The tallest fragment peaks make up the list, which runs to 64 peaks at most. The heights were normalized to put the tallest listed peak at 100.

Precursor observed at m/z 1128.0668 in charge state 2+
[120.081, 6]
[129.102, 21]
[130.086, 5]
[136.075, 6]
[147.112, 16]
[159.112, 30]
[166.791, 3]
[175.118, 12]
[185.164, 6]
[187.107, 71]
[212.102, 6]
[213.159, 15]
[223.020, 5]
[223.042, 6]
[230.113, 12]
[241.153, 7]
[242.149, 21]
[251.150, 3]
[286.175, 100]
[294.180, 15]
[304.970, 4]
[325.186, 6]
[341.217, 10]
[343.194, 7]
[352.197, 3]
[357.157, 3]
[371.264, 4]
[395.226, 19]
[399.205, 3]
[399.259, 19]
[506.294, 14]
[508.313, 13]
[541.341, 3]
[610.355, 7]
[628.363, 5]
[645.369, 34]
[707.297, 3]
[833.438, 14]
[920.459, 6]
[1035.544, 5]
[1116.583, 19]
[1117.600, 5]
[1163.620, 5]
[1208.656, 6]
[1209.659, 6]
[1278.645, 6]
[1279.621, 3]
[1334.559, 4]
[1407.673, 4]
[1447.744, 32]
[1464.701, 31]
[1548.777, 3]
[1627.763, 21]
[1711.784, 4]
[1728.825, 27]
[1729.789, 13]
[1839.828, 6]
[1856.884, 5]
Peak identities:
147.112  y1
294.180  y2
395.226  y3
508.313  y4
645.369  y5
1035.544  y8
1163.620  y9
1278.645  y10
1407.673  y11
1464.701  y12
1627.763  y13
1728.825  y14
1856.884  y15
187.107  b2
286.175  b3
399.259  b4
628.363  b6
129.102  y1-H2O
130.086  y1-NH3
1711.784  y14-NH3
1839.828  y15-NH3
610.355  b6-H2O
1729.789  b15-H2O
159.112  a2
371.264  a4
185.164  int(VL-CO)
212.102  int(QT-H2O)
213.159  int(VL)
230.113  int(QT)
242.149  int(LQ)
251.150  int(LH)
325.186  int(LQT-H2O)
341.217  int(VLQ)
343.194  int(LQT)
352.197  int(HLT)
120.081  F immonium
136.075  Y immonium
Peptide: SVVLQTYGEDQNYLHLTFK
Match probability: 0.99
Lower-ranked matches: nothing close
PTMs: none | Molecular formula: C103H155N25O32 | Theoretical neutral mass: 2254.1270 Da | Precursor error: -3.5 ppm | Backbone bonds with an ion: 15 of 18 | Taxon: Mus musculus | Stretches of unproven order: S1-V2, N12-L14

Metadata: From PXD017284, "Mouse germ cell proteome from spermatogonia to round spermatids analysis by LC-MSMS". Material from Mus musculus was analysed. Cleaved with trypsin. Tandem mass spectra were obtained on Q Exactive HF by means of HCD fragmentation.